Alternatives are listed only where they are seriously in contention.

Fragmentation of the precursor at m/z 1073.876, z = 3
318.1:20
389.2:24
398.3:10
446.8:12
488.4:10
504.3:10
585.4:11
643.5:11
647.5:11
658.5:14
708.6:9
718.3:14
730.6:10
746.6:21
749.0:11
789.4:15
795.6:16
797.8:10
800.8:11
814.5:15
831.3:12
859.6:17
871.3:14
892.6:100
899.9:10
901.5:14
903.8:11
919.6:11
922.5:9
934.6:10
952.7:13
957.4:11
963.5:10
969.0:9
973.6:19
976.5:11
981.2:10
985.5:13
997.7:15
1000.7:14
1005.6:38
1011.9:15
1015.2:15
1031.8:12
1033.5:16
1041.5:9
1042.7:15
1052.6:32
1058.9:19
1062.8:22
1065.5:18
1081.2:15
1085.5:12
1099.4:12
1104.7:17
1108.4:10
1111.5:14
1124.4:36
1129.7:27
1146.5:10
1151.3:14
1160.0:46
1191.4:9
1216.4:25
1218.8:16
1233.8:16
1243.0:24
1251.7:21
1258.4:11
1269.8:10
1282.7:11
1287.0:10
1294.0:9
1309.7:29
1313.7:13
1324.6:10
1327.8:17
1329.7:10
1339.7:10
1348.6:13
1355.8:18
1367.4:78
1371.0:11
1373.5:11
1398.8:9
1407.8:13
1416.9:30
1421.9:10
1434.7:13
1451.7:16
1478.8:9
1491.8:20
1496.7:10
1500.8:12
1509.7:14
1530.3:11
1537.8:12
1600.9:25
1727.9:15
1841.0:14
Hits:
#1 DSDAVDDALASLREAAQGSENVIPHIIDAVK: high
Modified residues: none; Formula: C136H223N39O51; Bonds covered: 17 of 30; Measured neutral mass: 3218.606 Da; Stretches of unproven order: D1-D3, S11-R13, E14-A16, S19-E20, I26-K31
Identified fragments:
b3	318.1
b4	389.2
y7²⁺	398.3
y8²⁺	446.8
b5	488.4
y6	658.5
b7	718.3
y14²⁺	746.6
b8	789.4
y7	795.6
y8	892.6
b10	973.6
y9	1005.6
b21²⁺	1058.9
y10	1104.7
b22²⁺	1108.4
y21²⁺	1124.4
y22²⁺	1160.0
y23²⁺	1216.4
y11	1218.8
y24²⁺	1251.7
b13	1329.7
y13	1434.7
b29-H2O²⁺	1478.8
y14	1491.8
b16	1600.9

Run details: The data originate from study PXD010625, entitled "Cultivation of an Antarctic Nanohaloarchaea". The sample: run type: fraction series; organism: Candidatus Nanohaloarchaeum antarcticus with Halorubrum lacusprofundi (enrichment co-culture); material: cells (whole cell protein extract); extract: SDS-PAGE gel slice, in-gel trypsin digest; fraction: gel slice 52-95 kDa. The peptides come from proteins digested with trypsin. The experiment used Orbitrap Fusion Lumos as its mass spectrometer. Fragment tolerance: 0.5 m/z.